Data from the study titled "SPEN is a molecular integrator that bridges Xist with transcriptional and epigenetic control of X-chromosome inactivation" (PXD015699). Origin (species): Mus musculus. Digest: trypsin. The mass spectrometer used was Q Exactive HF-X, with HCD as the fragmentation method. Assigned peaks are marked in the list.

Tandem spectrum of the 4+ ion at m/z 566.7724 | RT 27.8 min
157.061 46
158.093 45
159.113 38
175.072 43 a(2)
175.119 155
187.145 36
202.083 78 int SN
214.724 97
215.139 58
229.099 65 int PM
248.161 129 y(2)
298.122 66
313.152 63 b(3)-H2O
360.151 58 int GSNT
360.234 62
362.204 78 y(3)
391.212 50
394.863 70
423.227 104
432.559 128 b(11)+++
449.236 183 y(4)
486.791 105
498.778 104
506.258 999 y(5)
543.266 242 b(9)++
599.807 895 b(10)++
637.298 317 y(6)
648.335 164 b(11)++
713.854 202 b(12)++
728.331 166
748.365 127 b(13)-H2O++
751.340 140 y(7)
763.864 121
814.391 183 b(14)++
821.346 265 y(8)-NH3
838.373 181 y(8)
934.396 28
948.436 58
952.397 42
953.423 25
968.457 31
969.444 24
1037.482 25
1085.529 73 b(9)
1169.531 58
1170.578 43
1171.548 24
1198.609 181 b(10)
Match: SDKKPDREEIPMSNMGSNTK [0.99]
Elemental formula: C91H154N28O35S2; Mass error: +1.4 ppm; Bond coverage: 10 of 19; Protein's organism: Mus musculus; Residues whose order the peaks leave open: S1-E9, T19-K20